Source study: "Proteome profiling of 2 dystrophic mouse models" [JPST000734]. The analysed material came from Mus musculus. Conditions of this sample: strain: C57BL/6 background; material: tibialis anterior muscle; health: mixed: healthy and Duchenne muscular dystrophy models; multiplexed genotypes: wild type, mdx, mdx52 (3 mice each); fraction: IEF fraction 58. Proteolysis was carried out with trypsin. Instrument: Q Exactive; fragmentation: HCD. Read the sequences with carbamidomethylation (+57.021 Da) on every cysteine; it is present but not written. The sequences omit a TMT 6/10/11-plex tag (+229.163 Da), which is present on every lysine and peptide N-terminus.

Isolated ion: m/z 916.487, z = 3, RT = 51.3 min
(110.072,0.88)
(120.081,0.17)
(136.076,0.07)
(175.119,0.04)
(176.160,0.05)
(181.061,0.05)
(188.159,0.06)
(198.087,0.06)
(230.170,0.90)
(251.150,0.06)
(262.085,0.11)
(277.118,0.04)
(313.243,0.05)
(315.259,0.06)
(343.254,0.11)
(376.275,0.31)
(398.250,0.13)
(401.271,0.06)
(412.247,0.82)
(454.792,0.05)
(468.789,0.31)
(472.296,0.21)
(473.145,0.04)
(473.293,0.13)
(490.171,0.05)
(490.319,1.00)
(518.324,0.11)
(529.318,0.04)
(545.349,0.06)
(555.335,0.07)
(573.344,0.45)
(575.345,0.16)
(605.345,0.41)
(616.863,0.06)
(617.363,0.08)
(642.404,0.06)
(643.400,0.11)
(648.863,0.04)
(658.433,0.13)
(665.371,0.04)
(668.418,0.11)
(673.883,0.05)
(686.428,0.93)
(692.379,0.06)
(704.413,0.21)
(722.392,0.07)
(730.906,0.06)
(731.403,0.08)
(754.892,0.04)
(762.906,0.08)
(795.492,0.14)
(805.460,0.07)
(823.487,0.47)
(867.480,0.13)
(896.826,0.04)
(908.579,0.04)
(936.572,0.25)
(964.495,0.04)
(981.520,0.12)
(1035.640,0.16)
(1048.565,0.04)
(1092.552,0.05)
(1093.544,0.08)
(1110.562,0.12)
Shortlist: {"LETLHLVNM(ox)NNIENYVDNK": "99%"}
Monoisotopic mass: 2746.4366 Da | Matched intensity: 85% | Bond coverage: 17 of 18 | Protein: Fibroleukin (Fgl2, P12804) | Taxon: Mus musculus | Observed mass: 2746.439 Da
Assigned peaks: {"Imm-H": 110.072, "Imm-Y": 136.076, "cleaved tag": 230.170, "internal-LH": 251.150, "internal-NM(ox)": 262.085, "a1": 315.259, "b1": 343.254, "y1": 376.275, "b5²⁺": 412.247, "b6²⁺": 468.789, "b2": 472.296, "y2-NH3": 473.293, "internal-NM(ox)NN": 490.171, "y2": 490.319, "b7²⁺": 518.324, "a3": 545.349, "b3-H2O": 555.335, "b3": 573.344, "b8²⁺": 575.345, "y3": 605.345, "b9²⁺": 648.863, "a4": 658.433, "b4-H2O": 668.418, "b4": 686.428, "y4": 704.413, "b11²⁺": 762.906, "a5": 795.492, "b5": 823.487, "y5": 867.480, "a6": 908.579, "b6": 936.572, "y6-NH3": 964.495, "y6": 981.520, "b7": 1035.640, "y7-H2O": 1092.552, "y7-NH3": 1093.544, "y7": 1110.562}